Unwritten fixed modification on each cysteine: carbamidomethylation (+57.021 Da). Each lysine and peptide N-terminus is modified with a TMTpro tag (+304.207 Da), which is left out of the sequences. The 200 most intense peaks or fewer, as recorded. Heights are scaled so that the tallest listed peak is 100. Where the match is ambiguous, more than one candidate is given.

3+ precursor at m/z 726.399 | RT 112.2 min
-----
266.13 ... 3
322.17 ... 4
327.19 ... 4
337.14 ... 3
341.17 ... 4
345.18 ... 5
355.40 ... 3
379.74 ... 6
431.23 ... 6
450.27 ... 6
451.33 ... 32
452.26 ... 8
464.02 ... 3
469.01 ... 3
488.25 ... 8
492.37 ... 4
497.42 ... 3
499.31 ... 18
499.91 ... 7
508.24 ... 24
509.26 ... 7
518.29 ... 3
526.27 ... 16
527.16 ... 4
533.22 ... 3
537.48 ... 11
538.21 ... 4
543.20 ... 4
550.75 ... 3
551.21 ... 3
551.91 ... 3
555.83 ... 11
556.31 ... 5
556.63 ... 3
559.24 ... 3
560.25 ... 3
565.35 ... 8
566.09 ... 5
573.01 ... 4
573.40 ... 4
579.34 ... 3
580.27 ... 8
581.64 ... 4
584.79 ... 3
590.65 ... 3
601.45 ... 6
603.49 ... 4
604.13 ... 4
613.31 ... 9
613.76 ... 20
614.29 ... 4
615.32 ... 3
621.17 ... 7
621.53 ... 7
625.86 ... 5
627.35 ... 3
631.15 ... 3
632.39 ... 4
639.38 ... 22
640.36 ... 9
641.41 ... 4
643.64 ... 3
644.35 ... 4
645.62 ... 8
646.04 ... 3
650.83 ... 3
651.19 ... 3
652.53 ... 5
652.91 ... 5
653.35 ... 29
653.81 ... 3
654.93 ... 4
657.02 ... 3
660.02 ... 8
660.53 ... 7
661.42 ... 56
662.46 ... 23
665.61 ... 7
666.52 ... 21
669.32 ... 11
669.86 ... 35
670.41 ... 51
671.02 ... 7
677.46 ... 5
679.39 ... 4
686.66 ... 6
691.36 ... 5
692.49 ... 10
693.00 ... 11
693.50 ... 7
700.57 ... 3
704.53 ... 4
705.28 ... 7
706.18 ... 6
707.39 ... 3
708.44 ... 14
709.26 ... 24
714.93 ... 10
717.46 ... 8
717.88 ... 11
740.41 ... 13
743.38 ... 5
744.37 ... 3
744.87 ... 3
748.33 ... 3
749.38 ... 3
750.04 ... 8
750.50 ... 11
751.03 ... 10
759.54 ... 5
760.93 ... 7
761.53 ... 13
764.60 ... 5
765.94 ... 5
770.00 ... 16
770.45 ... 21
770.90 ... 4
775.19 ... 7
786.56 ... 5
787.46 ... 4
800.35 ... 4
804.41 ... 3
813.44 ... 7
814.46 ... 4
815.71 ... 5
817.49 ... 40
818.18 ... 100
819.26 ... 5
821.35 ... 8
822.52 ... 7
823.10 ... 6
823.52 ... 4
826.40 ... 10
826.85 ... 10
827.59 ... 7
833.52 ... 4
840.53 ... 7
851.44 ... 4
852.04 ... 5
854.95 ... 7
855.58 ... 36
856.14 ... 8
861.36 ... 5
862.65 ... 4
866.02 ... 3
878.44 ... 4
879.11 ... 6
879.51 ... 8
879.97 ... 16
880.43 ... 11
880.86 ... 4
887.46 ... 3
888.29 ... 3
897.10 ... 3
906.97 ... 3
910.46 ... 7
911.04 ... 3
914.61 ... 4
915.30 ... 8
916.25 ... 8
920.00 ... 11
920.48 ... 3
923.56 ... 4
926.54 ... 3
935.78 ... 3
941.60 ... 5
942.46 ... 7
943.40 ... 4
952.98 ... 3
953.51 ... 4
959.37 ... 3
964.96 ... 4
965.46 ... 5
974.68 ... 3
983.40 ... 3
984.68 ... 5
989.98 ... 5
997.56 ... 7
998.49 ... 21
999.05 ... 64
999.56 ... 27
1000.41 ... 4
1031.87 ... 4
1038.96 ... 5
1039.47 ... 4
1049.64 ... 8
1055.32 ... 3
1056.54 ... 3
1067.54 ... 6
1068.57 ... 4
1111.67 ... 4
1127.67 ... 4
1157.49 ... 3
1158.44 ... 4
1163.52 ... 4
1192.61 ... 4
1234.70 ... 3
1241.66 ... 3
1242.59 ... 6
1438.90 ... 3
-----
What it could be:
* LGWPPAAIDLVTLGEGTY | good, 90%
Modifications: only the fixed ones
Chemical formula: C96[13C]7H158N20[15N]2O29
Intensity explained: 26%
From protein: DNA primase/polymerase bifunctional N-terminal domain-containing protein (KY5_3560, A0A291QAJ0)
Protein positions: 155-172
Taxon: Streptomyces formicae
Order not shown by the fragments: L1-W3, G14-E15, G16-T17
What each peak is: 499.31 -> b7++, 508.24 -> y5-H2O, 509.26 -> y5-H2O M+1, 526.27 -> y5, 527.16 -> y5 M+1, 613.31 -> b9++, 639.38 -> y6, 640.36 -> y6 M+1, 661.42 -> b3, 662.46 -> b3 M+1, 669.86 -> b10++, 740.41 -> y7, 770.00 -> b12++, 817.49 -> b13-H2O++, 826.40 -> b13++, 855.58 -> b5, 920.00 -> b15++, 926.54 -> b6, 997.56 -> b7, 999.05 -> b17++, 1067.54 -> y10, 1068.57 -> y10 M+1

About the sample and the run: The sample originates from Streptomyces formicae. The sample: material: whole-cell biomass; medium: SFM agar; time: 5 days growth. The sample was digested using trypsin. Instrument: Orbitrap Eclipse, CID. Fragments were measured at unit resolution, so match them within 0.5 m/z.